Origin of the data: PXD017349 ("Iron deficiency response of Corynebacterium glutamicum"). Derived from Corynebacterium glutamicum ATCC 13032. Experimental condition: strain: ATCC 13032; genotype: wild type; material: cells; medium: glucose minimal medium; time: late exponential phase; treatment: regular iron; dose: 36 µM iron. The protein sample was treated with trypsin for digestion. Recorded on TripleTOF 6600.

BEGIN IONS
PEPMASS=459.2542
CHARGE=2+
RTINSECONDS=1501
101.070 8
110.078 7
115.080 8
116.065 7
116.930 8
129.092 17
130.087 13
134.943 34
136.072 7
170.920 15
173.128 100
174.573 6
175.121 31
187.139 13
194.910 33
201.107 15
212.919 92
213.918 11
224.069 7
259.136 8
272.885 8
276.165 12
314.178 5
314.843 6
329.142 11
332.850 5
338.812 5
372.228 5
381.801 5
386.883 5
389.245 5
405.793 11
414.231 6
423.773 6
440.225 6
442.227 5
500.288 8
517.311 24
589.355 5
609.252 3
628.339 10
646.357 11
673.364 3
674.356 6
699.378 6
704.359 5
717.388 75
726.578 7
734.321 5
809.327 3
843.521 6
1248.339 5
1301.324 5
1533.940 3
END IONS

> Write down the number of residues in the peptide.
It contains 8 residues.

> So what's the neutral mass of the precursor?
Neutral mass = 2 × (m/z − 1.00728) = 916.494 Da.

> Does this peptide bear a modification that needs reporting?
No, nothing to report.

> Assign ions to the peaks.
101.070 [immonium Q], 173.128 [a2], 175.121 [y1], 259.136 [y2-NH3], 276.165 [y2], 372.228 [y3-NH3], 389.245 [y3], 442.227 [int IAEQ], 500.288 [y4-NH3], 517.311 [y4], 628.339 [y5-H2O], 646.357 [y5], 699.378 [y6-H2O], 717.388 [y6]

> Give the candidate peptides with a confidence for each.
SIAEQITR [99%]